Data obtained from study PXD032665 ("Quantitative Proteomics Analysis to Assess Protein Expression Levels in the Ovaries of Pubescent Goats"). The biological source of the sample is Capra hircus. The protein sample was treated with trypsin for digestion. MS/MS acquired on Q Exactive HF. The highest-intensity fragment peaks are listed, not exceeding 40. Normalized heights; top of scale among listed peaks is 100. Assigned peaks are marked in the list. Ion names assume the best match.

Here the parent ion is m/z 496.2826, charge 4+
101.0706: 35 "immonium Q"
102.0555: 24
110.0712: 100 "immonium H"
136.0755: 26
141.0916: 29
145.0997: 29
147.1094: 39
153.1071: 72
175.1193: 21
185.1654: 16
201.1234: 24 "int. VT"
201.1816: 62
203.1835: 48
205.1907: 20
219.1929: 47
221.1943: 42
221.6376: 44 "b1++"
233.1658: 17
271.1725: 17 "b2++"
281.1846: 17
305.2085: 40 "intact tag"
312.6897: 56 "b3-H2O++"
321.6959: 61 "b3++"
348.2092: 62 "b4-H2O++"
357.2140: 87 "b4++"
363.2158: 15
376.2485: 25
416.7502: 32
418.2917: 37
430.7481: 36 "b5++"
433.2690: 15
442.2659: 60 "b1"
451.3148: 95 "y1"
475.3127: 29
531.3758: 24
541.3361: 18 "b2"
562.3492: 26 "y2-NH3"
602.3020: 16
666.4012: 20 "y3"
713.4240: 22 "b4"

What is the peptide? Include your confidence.
1. (itraq8)-HVTAFLDDLSQK(itraq8) (confident)